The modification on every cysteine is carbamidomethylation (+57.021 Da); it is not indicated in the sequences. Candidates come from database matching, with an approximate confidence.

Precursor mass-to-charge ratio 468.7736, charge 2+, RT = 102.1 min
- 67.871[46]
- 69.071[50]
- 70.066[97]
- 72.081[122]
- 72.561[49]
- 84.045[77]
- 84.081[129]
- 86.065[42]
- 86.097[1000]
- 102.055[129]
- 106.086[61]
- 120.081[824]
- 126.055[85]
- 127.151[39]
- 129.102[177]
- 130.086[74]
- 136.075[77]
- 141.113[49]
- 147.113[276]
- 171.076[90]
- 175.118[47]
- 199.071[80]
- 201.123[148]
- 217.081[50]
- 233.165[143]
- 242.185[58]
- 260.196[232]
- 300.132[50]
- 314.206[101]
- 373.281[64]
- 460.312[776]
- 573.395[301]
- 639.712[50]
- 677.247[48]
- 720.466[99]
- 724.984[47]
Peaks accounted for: [(86.097, "L/I immonium"), (120.081, "F immonium"), (460.312, "y4"), (573.395, "y5"), (147.113, "y1"), (260.196, "y2"), (129.102, "y1-H2O"), (201.123, "int IS"), (102.055, "a1"), (84.081, "K-NH3 immonium"), (314.206, "int ISL"), (720.466, "y6"), (199.071, "b2-H2O"), (84.045, "E-H2O immonium"), (130.086, "y1-NH3"), (373.281, "y3"), (242.185, "y2-H2O"), (217.081, "b2")]
Peptide call: ESFISLLK, confident, 99%
PTMs: none
Formula: C44H73N9O13
Calculated monoisotopic mass: 935.5328 Da
Matched intensity: 79%
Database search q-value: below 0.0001
Protein match: Membrane endopeptidase (BATR1942_10750, A0ABM5LYW7)
Species: Bacillus atrophaeus
Measured neutral mass: 935.533 Da

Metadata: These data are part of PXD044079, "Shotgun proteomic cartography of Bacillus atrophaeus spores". Biological source: Bacillus atrophaeus ATCC 9372. Sample details: strain: ATCC 9372; material: spores; extract: SDS-PAGE single band, trypsin digest. Protease: trypsin. Mass spectrometer: Q Exactive HF.